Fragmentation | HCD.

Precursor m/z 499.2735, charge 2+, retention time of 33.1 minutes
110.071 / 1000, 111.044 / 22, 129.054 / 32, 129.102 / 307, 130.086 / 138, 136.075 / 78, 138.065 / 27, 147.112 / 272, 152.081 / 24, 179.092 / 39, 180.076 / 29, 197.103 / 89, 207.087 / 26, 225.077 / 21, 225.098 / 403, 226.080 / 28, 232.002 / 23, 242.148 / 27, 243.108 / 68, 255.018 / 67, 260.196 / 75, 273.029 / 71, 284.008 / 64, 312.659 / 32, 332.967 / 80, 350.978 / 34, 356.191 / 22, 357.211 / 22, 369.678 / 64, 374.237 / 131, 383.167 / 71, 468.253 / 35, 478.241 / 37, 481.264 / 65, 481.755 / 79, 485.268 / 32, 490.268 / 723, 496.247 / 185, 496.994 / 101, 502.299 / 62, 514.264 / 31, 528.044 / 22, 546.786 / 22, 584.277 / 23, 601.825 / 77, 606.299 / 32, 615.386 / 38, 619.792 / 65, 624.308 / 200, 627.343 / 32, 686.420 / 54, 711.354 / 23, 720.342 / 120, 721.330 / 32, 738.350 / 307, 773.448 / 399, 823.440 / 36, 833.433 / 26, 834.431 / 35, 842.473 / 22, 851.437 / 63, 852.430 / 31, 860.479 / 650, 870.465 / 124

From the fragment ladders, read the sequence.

The precursor sits at m/z 499.2735 with charge 2+, so the neutral mass is 996.532 Da.

From a start of water plus a proton (19.018), the y ions read from the C-terminal end:
y1 147.112: +128.094 = K
y2 260.196: +113.084 = L/I
y3 374.237: +114.041 = N
y4 502.299: +128.062 = Q
y5 615.386: +113.087 = L/I
y6 686.420: +71.034 = A
y7 773.448: +87.028 = S
y8 860.479: +87.031 = S
Gap between the last y ion and the whole peptide (MH+): 137.06 = H

Reading the b ions from the N-terminus, with a proton (1.007) as the start:
b2 225.098: +224.091 = a gap that may be H + S (this step gives no order)
b4 383.167: +158.069 = a gap that may be A + S, or G + T (this step gives no order)
b5 496.247: +113.080 = L/I
b6 624.308: +128.061 = Q
b7 738.350: +114.042 = N
b8 851.437: +113.087 = L/I
How far from the last b ion to MH+ minus water? 128.09 = K

The assignment is HSSALQNIK, and calculation gives its mass as 996.535 Da. Caveat: nothing in these steps tells L from I.

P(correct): 0.99
Explained peaks: 110.07 imm(H) | 129.10 y_1-18 | 130.09 y_1-17 | 147.11 y_1 | 197.10 a_2 | 207.09 b_2-18 | 225.10 b_2 | 242.15 LQ internal | 243.11 QN internal | 260.20 y_2 | 312.66 b_6(2+) | 356.19 LQN internal | 357.21 y_3-17 | 369.68 b_7(2+) | 374.24 y_3 | 383.17 b_4 | 468.25 a_5 | 478.24 b_5-18 | 485.27 y_4-17 | 490.27 precursor-18(2+) | 496.25 b_5 | 502.30 y_4 | 606.30 b_6-18 | 615.39 y_5 | 624.31 b_6 | 686.42 y_6 | 720.34 b_7-18 | 721.33 b_7-17 | 738.35 b_7 | 773.45 y_7 | 823.44 a_8 | 833.43 b_8-18 | 842.47 y_8-18 | 851.44 b_8 | 860.48 y_8